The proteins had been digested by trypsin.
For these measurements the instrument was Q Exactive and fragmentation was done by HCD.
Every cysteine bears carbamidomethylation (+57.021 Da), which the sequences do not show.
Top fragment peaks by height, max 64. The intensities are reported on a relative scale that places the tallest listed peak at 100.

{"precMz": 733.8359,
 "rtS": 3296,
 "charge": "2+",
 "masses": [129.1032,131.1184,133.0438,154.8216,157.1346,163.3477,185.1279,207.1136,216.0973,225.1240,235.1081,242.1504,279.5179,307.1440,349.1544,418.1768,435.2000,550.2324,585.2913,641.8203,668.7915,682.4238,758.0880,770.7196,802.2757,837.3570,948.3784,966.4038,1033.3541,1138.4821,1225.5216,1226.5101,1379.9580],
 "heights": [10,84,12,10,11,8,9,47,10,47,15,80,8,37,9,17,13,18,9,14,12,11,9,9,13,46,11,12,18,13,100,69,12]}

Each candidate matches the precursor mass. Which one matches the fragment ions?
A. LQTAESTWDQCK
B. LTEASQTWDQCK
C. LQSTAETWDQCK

C, peptide LQSTAETWDQCK.

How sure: 0.99
Fragment annotation: {"129.1032": "y1-H2O", "133.0438": "Imm-C(cam)", "216.0973": "int QS", "225.1240": "b2-NH3", "242.1504": "b2", "307.1440": "y2", "418.1768": "y3-NH3", "435.2000": "y3", "550.2324": "y4", "837.3570": "y6", "948.3784": "y7-H2O", "966.4038": "y7", "1138.4821": "y9", "1225.5216": "y10"}